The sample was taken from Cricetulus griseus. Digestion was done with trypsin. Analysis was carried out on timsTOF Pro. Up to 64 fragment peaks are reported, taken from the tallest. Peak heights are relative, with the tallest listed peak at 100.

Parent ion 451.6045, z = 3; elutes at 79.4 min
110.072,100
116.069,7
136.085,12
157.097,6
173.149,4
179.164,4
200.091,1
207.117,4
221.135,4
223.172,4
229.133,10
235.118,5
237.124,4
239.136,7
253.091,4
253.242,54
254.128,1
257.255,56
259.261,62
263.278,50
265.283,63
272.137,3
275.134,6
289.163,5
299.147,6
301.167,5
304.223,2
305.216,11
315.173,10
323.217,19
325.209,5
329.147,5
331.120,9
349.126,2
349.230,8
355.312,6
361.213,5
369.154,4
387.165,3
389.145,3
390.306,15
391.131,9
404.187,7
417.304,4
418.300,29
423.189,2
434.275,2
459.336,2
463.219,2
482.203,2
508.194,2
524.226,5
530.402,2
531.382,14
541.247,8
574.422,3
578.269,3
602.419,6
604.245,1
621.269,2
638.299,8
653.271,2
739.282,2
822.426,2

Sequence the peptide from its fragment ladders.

The precursor has m/z 451.6045 and charge 3+, which gives a neutral mass of 1351.792 Da.

Series: y; read from: C-terminus; start: water plus a proton (19.018):
y2 289.163: +270.145 = a gap that fits N + R (order open)
y3 404.187: +115.024 = D
y4 541.247: +137.060 = H
y5 638.299: +97.052 = P
y7 822.426: +184.127 = a gap that fits A + L/I (order open)
From: last y ion; to: whole peptide (MH+); difference: 530.37 = perhaps L/I + L/I, after taking off the terminal +304.21

Series: b; read from: N-terminus; start: a proton (1.007):
b1 418.300: +417.293 = L/I with the terminal +304.21
b2 531.382: +113.082 = L/I
b3 602.419: +71.037 = A

From b 602.419, y 638.299 and the neutral mass: 113.09 = L/I

Putting the steps together: [TMTpro]-LLALPHD[270.145 Da]. This is not a full sequence. L stands for leucine or isoleucine, which have the same mass.

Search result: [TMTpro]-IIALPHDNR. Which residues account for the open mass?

NR weighs 270.144, for the gap of 270.145.
The whole peptide comes to 1351.790 Da, against 1351.792 measured.

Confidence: very high
Ion assignments: 110.07 immonium H | 272.14 y2-NH3 | 289.16 y2 | 305.22 tag ion | 387.17 y3-NH3 | 390.31 a1 | 404.19 y3 | 418.30 b1 | 524.23 y4-NH3 | 531.38 b2 | 541.25 y4 | 574.42 a3 | 602.42 b3 | 621.27 y5-NH3 | 638.30 y5 | 822.43 y7